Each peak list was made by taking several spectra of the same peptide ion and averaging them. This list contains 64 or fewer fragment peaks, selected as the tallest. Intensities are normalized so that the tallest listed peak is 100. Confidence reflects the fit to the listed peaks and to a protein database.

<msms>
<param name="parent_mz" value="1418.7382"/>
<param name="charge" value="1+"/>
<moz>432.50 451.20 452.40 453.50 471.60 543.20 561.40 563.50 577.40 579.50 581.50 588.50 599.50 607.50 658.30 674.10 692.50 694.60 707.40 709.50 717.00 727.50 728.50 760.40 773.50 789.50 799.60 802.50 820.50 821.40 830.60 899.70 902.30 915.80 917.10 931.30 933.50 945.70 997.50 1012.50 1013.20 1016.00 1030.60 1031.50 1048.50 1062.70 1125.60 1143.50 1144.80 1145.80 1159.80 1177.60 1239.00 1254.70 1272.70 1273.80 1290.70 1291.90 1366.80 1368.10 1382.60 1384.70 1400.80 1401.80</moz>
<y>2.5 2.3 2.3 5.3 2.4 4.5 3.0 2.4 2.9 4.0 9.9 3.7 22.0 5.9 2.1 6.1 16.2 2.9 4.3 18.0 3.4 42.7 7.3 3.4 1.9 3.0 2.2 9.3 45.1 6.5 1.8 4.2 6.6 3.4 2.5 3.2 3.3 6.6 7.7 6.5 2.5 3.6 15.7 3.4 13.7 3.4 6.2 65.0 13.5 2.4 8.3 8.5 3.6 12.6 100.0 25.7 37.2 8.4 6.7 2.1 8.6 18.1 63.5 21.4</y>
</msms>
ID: LKECCDKPLLEK (high)
PTMs: none
Elemental formula: C61H107N15O19S2
Bonds covered: 6 of 11
Source protein: Albumin (ALB, P02769)
Protein positions: 298-309
Labelled peaks: 581.50 -> y5-H2O, 599.50 -> y5, 692.50 -> b6, 709.50 -> y6-H2O, 727.50 -> y6, 728.50 -> y6 13C, 802.50 -> b7-H2O, 820.50 -> b7, 821.40 -> b7 13C, 1030.60 -> b9 or y9-H2O, 1048.50 -> y9, 1143.50 -> b10, 1159.80 -> y10-H2O, 1177.60 -> y10, 1254.70 -> b11-H2O, 1272.70 -> b11, 1273.80 -> b11 13C, 1400.80 -> prec-H2O

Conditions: Derived from Bos taurus. Fragment ions were generated by CID. The fragment scans are low resolution (about ±0.5 m/z).